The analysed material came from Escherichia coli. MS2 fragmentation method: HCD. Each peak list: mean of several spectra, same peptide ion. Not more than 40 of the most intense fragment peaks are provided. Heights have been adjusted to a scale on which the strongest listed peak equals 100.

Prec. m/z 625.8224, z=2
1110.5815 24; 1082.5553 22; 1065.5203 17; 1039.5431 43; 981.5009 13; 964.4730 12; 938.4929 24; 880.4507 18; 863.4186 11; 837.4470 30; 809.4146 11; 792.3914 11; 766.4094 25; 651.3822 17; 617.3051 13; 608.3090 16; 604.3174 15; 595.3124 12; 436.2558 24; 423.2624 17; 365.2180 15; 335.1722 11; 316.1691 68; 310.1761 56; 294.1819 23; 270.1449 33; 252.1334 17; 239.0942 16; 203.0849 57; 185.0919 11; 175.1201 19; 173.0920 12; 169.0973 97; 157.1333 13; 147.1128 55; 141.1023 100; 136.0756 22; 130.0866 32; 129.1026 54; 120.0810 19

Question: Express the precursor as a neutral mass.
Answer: 1249.630 Da, which is the difference m/z − 1.00728 multiplied by 2.

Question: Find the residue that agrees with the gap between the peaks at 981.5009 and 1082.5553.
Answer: Here the gap is 101.0544, a match for threonine (T) with its residue mass of 101.0477.

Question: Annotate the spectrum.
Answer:
ion	m/z
y1 +K	147.1128
y2 +F	294.1819
y3 +A	365.2180
y4 +A	436.2558
y6 +SK	651.3822
y7 +D	766.4094
y8 +A	837.4470
y9 +T[+43.0058]	981.5009
y10 +T	1082.5553
b2 +PA	169.0973
b3 +T	270.1449
y1-18	129.1026
y1-17	130.0866
y9-17	964.4730
y10-17	1065.5203
b3-18	252.1334
a2	141.1023
precursor-17^2	617.3051
internal-AT	173.0920
Imm-F	120.0810

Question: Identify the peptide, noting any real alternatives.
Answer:
#1 PATT[+43.0058]ADSKAAFK - 99%

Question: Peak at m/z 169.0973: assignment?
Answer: Peak m/z 169.0973 -> b2: the first 2 residues (PA), charge 1+.

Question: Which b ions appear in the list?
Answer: b2 and b3.